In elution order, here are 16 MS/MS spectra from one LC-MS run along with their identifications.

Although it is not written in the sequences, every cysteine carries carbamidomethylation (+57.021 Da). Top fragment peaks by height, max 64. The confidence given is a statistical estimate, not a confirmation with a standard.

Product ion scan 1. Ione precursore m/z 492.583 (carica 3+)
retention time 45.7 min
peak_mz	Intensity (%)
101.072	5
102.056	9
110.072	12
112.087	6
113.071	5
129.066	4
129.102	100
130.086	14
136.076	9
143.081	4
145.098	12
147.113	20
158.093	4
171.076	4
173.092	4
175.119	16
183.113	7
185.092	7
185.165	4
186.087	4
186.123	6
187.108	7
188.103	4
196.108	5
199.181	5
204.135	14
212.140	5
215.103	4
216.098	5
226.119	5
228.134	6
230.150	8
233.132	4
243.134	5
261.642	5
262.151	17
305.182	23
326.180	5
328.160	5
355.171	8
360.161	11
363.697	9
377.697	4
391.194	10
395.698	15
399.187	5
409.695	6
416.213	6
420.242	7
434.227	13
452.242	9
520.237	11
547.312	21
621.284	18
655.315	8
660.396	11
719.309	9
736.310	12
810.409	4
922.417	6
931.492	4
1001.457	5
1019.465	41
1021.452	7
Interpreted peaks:
  175.12 y(1)
  262.15 y(2)
  391.19 y(3)
  520.24 y(4)
  621.28 y(5)
  736.31 y(6)
  922.42 y(8)
  1019.47 y(9)
  228.13 b(2)
  158.09 y(1)-17
  1001.46 y(9)-18
  399.19 internal PSVD
  102.06 immonium E
  112.09 immonium R-17
Plausible peptides:
#1 INTKPSVDTEESR - 99%
Theoretical neutral mass: 1474.7264 Da
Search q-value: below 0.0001
From protein: Glutathione S-transferase (L490_2703, A0ABR4RJC6)
Further peaks fit a co-eluting peptide: RM[Oxidation]DKGDVIIETGK, charge 3, m/z 493.26; its peaks: y(1) 147.11, y(2) 204.14, y(3) 305.18, y(4) 434.23, y(5) 547.31, y(6) 660.40

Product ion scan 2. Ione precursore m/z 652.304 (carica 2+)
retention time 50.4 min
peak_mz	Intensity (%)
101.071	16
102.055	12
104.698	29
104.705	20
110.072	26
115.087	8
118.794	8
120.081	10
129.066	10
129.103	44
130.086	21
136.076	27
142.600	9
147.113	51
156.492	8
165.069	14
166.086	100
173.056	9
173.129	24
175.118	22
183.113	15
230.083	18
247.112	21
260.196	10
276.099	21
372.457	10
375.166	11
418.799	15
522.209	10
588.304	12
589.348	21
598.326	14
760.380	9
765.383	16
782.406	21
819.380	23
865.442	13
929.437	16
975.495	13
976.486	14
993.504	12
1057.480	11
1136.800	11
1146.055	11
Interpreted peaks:
  147.11 y(1)
  260.20 y(2)
  782.41 y(7)
  929.44 y(8)
  1057.48 y(9)
  247.11 b(2)
  375.17 b(3)
  522.21 b(4)
  129.10 y(1)-18
  130.09 y(1)-17
  765.38 y(7)-17
  865.44 y(8)-64
  993.50 y(9)-64
  183.11 b(2)-64
  101.07 immonium Q
  136.08 immonium Y
Plausible peptides:
#1 VM[Oxidation]QM[Oxidation]QGSSYIK - 99%
Theoretical neutral mass: 1302.5948 Da
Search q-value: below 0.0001
From protein: Glycoside hydrolase, family 31 (L490_3987, A0ABR4RAW1)

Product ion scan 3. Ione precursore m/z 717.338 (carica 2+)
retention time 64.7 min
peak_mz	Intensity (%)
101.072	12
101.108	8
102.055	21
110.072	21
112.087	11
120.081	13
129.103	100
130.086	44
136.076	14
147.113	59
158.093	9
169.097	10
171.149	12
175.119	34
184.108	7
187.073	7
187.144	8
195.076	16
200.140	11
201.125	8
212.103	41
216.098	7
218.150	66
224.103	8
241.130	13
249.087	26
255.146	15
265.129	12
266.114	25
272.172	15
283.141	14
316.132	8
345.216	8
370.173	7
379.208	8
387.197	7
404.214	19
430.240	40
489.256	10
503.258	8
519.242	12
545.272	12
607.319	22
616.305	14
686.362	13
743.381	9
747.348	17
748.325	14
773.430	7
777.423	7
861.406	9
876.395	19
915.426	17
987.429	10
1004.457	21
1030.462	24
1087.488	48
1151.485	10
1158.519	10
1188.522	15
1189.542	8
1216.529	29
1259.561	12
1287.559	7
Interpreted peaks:
  147.11 y(1)
  218.15 y(2)
  404.21 y(4)
  519.24 y(5)
  861.41 y(9)
  387.20 b(3)
  686.36 b(5)
  743.38 b(6)
  915.43 b(8)
  1030.46 b(9)
  1087.49 b(10)
  1216.53 b(11)
  1287.56 b(12)
  129.10 y(1)-18
  130.09 y(1)-17
  200.14 y(2)-18
  201.13 y(2)-17
  1158.52 y(11)-18
  241.13 b(2)-17
  370.17 b(3)-17
  1188.52 a(11)
  1259.56 a(12)
  101.11 immonium K
  102.06 immonium E
  112.09 immonium R-17
Plausible peptides:
#1 TREWLGGDDGEAK - 99%
Theoretical neutral mass: 1432.6583 Da
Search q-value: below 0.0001
From protein: Methionine--tRNA ligase (metG, Q7WP45)
Further peaks fit a co-eluting peptide: NPAM[Oxidation]QEMADSAPR, charge 2, m/z 717.31; its peaks: y(1) 175.12, b(2) 212.10, y(2) 272.17, b(3) 283.14, y(4) 430.24, y(5) 545.27, y(6) 616.31, y(7) 747.35, y(8) 876.40, y(10) 1151.49

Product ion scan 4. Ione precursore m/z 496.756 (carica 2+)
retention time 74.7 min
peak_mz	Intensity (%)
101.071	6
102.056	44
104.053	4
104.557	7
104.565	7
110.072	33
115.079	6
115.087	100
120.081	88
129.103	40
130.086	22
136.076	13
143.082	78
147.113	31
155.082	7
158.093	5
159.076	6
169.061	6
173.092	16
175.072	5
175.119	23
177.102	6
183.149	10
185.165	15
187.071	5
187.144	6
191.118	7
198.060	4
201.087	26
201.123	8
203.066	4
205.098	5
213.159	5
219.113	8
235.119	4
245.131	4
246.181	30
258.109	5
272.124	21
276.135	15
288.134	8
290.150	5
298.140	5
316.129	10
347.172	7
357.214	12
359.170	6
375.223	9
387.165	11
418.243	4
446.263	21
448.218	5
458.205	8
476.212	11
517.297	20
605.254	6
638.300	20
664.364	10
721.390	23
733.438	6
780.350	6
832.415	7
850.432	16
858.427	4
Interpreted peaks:
  147.11 y(1)
  246.18 y(2)
  375.22 y(3)
  446.26 y(4)
  517.30 y(5)
  664.36 y(6)
  721.39 y(7)
  850.43 y(8)
  143.08 b(2)
  272.12 b(3)
  476.21 b(5)
  129.10 y(1)-18
  130.09 y(1)-17
  357.21 y(3)-18
  832.42 y(8)-18
  458.21 b(5)-18
  115.09 a(2)
  448.22 a(5)
  159.08 internal EG-28
  169.06 internal EG-18
  173.09 internal AE-28
  177.10 internal GF-28
  187.07 internal EG
  191.12 internal FA-28
  201.09 internal AE
  205.10 internal GF
  219.11 internal FA
  258.11 internal AEG
  276.14 internal GFA
  290.15 internal FAA
  347.17 internal GFAA
  102.06 immonium E
  120.08 immonium F
Plausible peptides:
#1 AAEGFAAEVK - 99%
Theoretical neutral mass: 991.4975 Da
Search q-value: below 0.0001
From protein: TRAP transporter solute receptor, DctP family (L490_2456, A0ABR4RH31)

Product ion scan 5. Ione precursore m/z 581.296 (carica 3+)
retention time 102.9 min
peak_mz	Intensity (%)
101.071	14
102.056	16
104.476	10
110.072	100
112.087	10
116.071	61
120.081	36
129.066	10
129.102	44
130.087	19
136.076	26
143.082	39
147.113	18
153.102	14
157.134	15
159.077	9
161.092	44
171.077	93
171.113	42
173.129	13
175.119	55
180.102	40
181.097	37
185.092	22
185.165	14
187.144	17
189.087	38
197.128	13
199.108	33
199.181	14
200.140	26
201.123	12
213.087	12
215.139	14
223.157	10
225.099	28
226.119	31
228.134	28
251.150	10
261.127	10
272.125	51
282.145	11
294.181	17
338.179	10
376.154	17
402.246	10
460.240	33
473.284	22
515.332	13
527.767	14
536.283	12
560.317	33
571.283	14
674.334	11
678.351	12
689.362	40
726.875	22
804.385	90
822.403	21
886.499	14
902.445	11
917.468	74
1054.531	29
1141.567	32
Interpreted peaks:
  175.12 y(1)
  473.28 y(4)
  560.32 y(5)
  689.36 y(6)
  804.39 y(7)
  917.47 y(8)
  1054.53 y(9)
  527.77 y(9)^2
  1141.57 y(10)
  571.28 y(10)^2
  678.35 y(12)^2
  726.88 y(13)^2
  189.09 b(2)
  171.08 b(2)-18
  272.13 b(3)-18
  161.09 a(2)
  171.11 internal TP-28
  173.13 internal LS-28
  181.10 internal TP-18
  187.14 internal TL-28
  197.13 internal TL-18
  199.11 internal TP
  201.12 internal LS
  215.14 internal TL
  223.16 internal HL-28
  225.10 internal SH
  251.15 internal HL
  536.28 internal PTLSH
  101.07 immonium Q
  102.06 immonium E
  110.07 immonium H
  112.09 immonium R-17
Plausible peptides:
#1 STTPTLSHLDESGQIR - 99%
Theoretical neutral mass: 1740.8642 Da
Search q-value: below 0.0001
From protein: Cyclic pyranopterin monophosphate synthase (moaC, Q7WMR0)
Further peaks fit a co-eluting peptide: LM[Oxidation]DIVDPTDK, charge 2, m/z 581.79; its peaks: y(1) 147.11, b(2) 261.13, b(3) 376.15, y(4) 460.24, y(6) 674.33, y(8) 902.45

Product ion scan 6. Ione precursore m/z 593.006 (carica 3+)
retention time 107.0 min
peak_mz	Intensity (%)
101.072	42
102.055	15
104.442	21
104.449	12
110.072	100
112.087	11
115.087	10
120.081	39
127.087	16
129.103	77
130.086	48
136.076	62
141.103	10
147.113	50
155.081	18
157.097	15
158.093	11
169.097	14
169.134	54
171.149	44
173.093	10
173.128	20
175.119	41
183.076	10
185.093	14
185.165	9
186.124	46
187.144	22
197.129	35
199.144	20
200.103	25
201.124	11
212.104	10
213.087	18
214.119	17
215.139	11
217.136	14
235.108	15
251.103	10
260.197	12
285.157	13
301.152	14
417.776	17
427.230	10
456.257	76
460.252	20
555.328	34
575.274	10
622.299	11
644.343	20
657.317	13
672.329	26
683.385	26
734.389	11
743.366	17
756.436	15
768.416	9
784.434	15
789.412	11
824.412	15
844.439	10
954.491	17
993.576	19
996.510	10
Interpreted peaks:
  147.11 y(1)
  260.20 y(2)
  187.14 y(3)^2
  993.58 y(9)
  456.26 b(4)
  555.33 b(5)
  683.39 b(6)
  784.43 b(7)
  996.51 b(9)
  129.10 y(1)-18
  130.09 y(1)-17
  127.09 b(2)-17^2
  756.44 a(7)
  101.07 immonium Q
  110.07 immonium H
  112.09 immonium R-17
Plausible peptides:
#1 RIADVQTPDAHTVIIK - 99%
Theoretical neutral mass: 1775.9894 Da
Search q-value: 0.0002
From protein: ABC transporter, substrate-binding protein, family 5 (L490_4417, A0ABR4RPY4)

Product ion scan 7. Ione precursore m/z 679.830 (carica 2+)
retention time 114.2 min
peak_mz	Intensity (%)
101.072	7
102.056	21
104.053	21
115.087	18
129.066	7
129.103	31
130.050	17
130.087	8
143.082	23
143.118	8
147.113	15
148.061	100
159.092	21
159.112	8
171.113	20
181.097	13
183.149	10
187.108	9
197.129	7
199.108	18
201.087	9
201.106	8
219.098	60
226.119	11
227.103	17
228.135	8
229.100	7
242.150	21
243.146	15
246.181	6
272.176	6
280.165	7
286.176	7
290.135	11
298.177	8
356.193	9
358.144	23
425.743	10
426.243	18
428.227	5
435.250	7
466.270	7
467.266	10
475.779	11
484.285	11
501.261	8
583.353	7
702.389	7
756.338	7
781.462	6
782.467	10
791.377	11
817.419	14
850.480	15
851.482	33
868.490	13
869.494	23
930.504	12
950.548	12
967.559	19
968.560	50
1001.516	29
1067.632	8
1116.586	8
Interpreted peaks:
  147.11 y(1)
  246.18 y(2)
  791.38 y(7)
  1001.52 y(9)
  501.26 y(9)^2
  229.10 b(2)
  358.14 b(3)
  129.10 y(1)-18
  130.09 y(1)-17
  201.11 a(2)
  102.06 immonium E
  104.05 immonium M
Plausible peptides:
#1 MPEPLSEEEAVK - 90%
Theoretical neutral mass: 1357.6435 Da
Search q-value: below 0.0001
From protein: Lon protease (lon_2, A0ABR4R9Y2)
Further peaks fit a co-eluting peptide: GALNKPTVSVVAAE, charge 2, m/z 678.38; its peaks: b(2) 129.07, y(1) 148.06, y(2) 219.10, b(3) 242.15, y(3) 290.14, b(4) 356.19, b(5) 484.29, b(8) 781.46, b(9) 868.49, b(10) 967.56

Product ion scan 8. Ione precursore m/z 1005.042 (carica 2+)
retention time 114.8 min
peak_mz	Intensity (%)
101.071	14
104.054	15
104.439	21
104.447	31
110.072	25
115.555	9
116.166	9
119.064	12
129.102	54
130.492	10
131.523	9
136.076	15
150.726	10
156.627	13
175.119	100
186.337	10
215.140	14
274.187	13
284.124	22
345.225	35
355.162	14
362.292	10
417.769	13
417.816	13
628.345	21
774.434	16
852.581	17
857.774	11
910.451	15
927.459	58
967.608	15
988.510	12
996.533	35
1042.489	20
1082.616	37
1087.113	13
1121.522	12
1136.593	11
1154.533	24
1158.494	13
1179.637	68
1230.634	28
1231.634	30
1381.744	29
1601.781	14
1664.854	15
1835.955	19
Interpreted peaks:
  175.12 y(1)
  274.19 y(2)
  345.23 y(3)
  628.35 y(6)
  927.46 y(9)
  1042.49 y(10)
  852.58 b(7)
  967.61 b(8)
  1082.62 b(9)
  1381.74 b(12)
  1664.85 b(15)
  910.45 y(9)-17
  1179.64 b(10)-17
  996.53 p-17^2
  284.12 internal PGE
  355.16 internal PGEA
Plausible peptides:
#1 KLELVIRDDNANPGEAVR - 90%
Theoretical neutral mass: 2008.0702 Da
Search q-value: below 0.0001
From protein: Receptor family ligand-binding protein (L490_1548, A0ABR4R950)

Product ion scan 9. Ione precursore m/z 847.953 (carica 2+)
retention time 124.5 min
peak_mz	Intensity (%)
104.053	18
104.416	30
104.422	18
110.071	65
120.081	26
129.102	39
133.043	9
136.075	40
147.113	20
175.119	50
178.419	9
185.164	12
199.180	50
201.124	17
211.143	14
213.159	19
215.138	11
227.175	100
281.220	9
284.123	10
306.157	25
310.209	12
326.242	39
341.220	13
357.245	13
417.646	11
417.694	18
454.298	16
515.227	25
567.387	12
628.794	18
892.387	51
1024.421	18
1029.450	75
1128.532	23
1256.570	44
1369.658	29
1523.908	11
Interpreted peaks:
  175.12 y(1)
  892.39 y(8)
  1029.45 y(9)
  515.23 y(9)^2
  1128.53 y(10)
  1256.57 y(12)
  628.79 y(12)^2
  1369.66 y(13)
  227.18 b(2)
  326.24 b(3)
  567.39 b(6)
  199.18 a(2)
  185.16 internal LV-28
  213.16 internal LV
  341.22 internal VLGA
  110.07 immonium H
  133.04 immonium C(cam)
Plausible peptides:
#1 LLVLGAVHGNEVCGTR - 90%
Theoretical neutral mass: 1693.8934 Da
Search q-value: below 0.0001
From protein: Succinylglutamate desuccinylase/aspartoacylase family protein (L490_2473, A0ABR4RIK7)

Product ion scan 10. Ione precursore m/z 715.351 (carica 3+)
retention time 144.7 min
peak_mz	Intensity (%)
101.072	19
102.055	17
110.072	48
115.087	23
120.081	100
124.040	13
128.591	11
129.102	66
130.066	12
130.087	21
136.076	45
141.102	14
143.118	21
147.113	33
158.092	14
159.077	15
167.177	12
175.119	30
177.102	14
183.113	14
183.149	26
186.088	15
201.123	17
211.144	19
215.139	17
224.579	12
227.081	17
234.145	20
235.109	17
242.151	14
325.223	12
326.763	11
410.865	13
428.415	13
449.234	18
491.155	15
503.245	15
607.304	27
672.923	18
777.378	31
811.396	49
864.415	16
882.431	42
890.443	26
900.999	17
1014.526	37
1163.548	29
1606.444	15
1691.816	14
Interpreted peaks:
  147.11 y(1)
  234.15 y(2)
  449.23 y(4)
  607.30 y(6)
  811.40 y(8)
  882.43 y(9)
  777.38 b(7)
  890.44 b(8)
  1163.55 b(11)
  129.10 y(1)-18
  130.09 y(1)-17
  503.25 y(5)-17
  864.42 y(9)-18
  158.09 b(3)-18^2
  101.07 immonium Q
  120.08 immonium F
Plausible peptides:
#1 KGFVQCGLTDGVAGFSATNSK - 90%
Theoretical neutral mass: 2143.0368 Da
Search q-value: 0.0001
From protein: General L-amino acid-binding periplasmic protein AapJ (aapJ_1, A0ABR4R8J9)

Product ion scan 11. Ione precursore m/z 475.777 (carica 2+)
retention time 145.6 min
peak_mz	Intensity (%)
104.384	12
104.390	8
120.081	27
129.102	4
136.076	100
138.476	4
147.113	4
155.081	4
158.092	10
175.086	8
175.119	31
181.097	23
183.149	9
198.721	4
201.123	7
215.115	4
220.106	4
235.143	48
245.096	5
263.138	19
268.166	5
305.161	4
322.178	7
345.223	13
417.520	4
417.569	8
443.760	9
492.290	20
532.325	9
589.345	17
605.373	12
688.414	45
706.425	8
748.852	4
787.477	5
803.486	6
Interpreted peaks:
  175.12 y(1)
  532.33 y(4)
  589.35 y(5)
  688.41 y(6)
  787.48 y(7)
  263.14 b(2)
  158.09 y(1)-17
  305.16 y(2)-17
  235.14 a(2)
  155.08 internal GP
  268.17 internal GPI
  120.08 immonium F
  136.08 immonium Y
Plausible peptides:
#1 YVVGPIFR - 99%
Theoretical neutral mass: 949.5385 Da
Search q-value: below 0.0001
From protein: Glycosyltransferase family 1 protein (wbmO, A0A0H3LL78)
Further peaks fit a co-eluting peptide: M[Oxidation]PTLFGLR, charge 2, m/z 475.76; its peaks: b(2) 245.10, y(3) 345.22, y(4) 492.29, y(5) 605.37, y(6) 706.43

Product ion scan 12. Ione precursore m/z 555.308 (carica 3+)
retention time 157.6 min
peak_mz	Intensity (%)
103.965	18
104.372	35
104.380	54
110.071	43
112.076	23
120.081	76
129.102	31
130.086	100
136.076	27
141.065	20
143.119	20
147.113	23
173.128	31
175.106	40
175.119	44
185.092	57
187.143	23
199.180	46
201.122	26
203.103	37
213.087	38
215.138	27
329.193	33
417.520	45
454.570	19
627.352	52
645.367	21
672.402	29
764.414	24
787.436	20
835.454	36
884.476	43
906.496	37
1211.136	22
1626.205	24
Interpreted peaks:
  175.12 y(1)
  329.19 y(3)
  627.35 y(6)
  764.41 y(7)
  835.45 y(8)
  906.50 y(9)
  203.10 b(2)
  185.09 b(2)-18
  175.11 a(2)
  110.07 immonium H
Plausible peptides:
#1 TTLETVLAAHGLQPGR - 90%
Theoretical neutral mass: 1662.9053 Da
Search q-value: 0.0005
From protein: TRAP transporter solute receptor, TAXI family (L490_4093, A0ABR4RIV8)

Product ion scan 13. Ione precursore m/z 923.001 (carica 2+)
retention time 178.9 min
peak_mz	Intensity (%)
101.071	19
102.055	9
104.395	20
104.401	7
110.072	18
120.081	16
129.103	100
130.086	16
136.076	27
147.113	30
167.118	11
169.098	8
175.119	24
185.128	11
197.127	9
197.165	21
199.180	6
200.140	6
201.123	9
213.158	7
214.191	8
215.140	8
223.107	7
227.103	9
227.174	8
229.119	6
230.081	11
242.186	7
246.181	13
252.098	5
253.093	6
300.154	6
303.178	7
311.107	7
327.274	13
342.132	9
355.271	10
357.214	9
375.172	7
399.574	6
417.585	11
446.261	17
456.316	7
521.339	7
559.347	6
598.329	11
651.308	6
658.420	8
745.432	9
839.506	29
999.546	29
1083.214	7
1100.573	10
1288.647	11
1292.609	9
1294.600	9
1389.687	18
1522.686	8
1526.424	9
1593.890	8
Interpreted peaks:
  147.11 y(1)
  246.18 y(2)
  446.26 y(4)
  559.35 y(5)
  658.42 y(6)
  999.55 y(9)
  1100.57 y(10)
  1288.65 y(12)
  1389.69 y(13)
  242.19 b(2)
  355.27 b(3)
  456.32 b(4)
  745.43 b(7)
  129.10 y(1)-18
  130.09 y(1)-17
  357.21 y(3)-18
  214.19 a(2)
  327.27 a(3)
  300.15 internal AEV
  342.13 internal PED
  102.06 immonium E
Plausible peptides:
#1 KILTTGMTPEDVIAEVK - 99%
Theoretical neutral mass: 1843.9965 Da
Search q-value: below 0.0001
From protein: NADH-quinone oxidoreductase subunit F (nuoF, A0ABR4RLX1)

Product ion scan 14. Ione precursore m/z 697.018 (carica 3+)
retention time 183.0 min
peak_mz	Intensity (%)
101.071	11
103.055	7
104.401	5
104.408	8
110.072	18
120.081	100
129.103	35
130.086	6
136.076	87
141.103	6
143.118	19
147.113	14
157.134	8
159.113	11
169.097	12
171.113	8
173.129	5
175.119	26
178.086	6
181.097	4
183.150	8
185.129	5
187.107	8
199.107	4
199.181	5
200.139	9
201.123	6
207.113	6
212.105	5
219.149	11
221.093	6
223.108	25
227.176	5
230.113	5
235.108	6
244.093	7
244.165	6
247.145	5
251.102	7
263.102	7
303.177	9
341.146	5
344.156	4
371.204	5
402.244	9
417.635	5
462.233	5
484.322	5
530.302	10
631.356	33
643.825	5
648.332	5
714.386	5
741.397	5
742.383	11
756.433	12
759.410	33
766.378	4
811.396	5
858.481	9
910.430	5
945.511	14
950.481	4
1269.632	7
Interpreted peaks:
  175.12 y(1)
  303.18 y(2)
  402.24 y(3)
  530.30 y(4)
  631.36 y(5)
  759.41 y(6)
  858.48 y(7)
  945.51 y(8)
  200.14 b(2)
  462.23 b(4)
  648.33 b(6)
  910.43 b(8)
  741.40 y(6)-18
  742.38 y(6)-17
  371.20 y(6)-18^2
  223.11 b(4)-17^2
  159.11 internal SV-28
  169.10 internal SV-18
  187.11 internal SV
  207.11 internal SF-28
  212.11 internal QT-18
  219.15 internal VF-28
  230.11 internal QT
  235.11 internal SF
  247.15 internal VF
  263.10 internal FD
  101.07 immonium Q
  120.08 immonium F
Plausible peptides:
#1 AKFDSVFDSFSVQTQVQR - 99%
Theoretical neutral mass: 2088.0276 Da
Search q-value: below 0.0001
From protein: Thiol:disulfide interchange protein DsbA (dsbA, Q7WDP8)

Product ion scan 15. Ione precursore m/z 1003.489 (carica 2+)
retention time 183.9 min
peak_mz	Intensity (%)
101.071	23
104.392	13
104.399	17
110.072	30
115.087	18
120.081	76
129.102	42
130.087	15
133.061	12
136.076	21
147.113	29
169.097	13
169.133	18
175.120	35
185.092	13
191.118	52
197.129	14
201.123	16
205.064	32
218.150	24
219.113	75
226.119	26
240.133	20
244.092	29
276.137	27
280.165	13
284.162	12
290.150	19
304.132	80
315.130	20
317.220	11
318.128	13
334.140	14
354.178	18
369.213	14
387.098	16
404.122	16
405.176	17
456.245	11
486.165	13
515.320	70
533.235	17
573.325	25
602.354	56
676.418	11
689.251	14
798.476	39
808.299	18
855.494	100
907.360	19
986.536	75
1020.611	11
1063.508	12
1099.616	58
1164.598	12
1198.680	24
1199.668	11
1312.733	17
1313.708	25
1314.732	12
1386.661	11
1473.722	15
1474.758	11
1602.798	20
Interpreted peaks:
  147.11 y(1)
  218.15 y(2)
  317.22 y(3)
  515.32 y(5)
  602.35 y(6)
  798.48 y(8)
  855.49 y(9)
  986.54 y(10)
  1099.62 y(11)
  1198.68 y(12)
  1313.71 y(13)
  219.11 b(2)
  290.15 b(3)
  405.18 b(4)
  533.24 b(5)
  808.30 b(7)
  907.36 b(8)
  129.10 y(1)-18
  130.09 y(1)-17
  201.12 y(2)-17
  191.12 a(2)
  169.13 internal PV-28
  185.09 internal SP
  197.13 internal PV
  244.09 internal DQ
  284.16 internal PVS
  315.13 internal ADQ
  334.14 internal FAD
  369.21 internal PTVA
  404.12 internal DQC
  101.07 immonium Q
  120.08 immonium F
Plausible peptides:
#1 AFADQCDVIMGPVSPTVAK - 99%
Theoretical neutral mass: 2004.9649 Da
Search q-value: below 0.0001
From protein: Glutamyl-tRNA(Gln) amidotransferase subunit A (gatA, Q7WEV1)

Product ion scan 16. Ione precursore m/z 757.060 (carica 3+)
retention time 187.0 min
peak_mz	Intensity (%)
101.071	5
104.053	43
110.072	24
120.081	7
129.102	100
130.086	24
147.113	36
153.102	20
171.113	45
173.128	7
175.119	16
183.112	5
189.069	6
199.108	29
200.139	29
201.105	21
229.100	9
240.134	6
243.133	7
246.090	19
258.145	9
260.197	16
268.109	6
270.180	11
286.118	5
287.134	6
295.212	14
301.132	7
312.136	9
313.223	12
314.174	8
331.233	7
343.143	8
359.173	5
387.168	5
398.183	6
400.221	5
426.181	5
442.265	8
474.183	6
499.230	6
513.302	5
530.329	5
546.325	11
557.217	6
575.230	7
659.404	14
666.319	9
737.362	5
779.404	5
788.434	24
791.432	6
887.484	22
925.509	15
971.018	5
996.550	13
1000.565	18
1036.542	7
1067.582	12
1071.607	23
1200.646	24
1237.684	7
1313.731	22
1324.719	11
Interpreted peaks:
  147.11 y(1)
  260.20 y(2)
  331.23 y(3)
  546.33 y(6)
  659.40 y(7)
  925.51 y(9)
  996.55 y(10)
  1067.58 y(11)
  1237.68 y(13)
  1324.72 y(14)
  791.43 y(17)^2
  199.11 b(2)
  387.17 b(4)
  575.23 b(6)
  129.10 y(1)-18
  130.09 y(1)-17
  312.14 b(3)-18
  426.18 b(5)-18
  557.22 b(6)-18
  171.11 a(2)
  359.17 a(4)
  240.13 internal LGS-18
  246.09 internal MGG
  258.15 internal LGS
  287.13 internal GSAA
  343.14 internal PMGG
  474.18 internal PMGGM
  104.05 immonium M
  110.07 immonium H
Plausible peptides:
#1 TPMGGMLGSLSGLAAHELGSAAIK - 99%
Theoretical neutral mass: 2268.1606 Da
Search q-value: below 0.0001
From protein: Acetyl-CoA C-acyltransferase (L490_4778, A0ABR4RIR6)
Further peaks fit a co-eluting peptide: AKLEALVEELIER, charge 2, m/z 756.93; its peaks: y(1) 175.12, b(2) 200.14, b(3) 313.22, b(4) 442.27, b(5) 513.30, y(4) 530.33, y(7) 887.48, y(8) 1000.57, y(9) 1071.61, y(10) 1200.65, y(11) 1313.73

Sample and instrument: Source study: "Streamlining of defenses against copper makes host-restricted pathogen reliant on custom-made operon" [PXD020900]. Sample source (organism): Bordetella bronchiseptica. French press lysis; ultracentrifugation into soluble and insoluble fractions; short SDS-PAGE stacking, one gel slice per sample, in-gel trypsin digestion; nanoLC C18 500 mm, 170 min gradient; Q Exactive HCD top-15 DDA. The sample: material: cells; medium: Stainer-Scholte medium. Proteolytic enzyme: trypsin. Acquisition instrument: Q Exactive.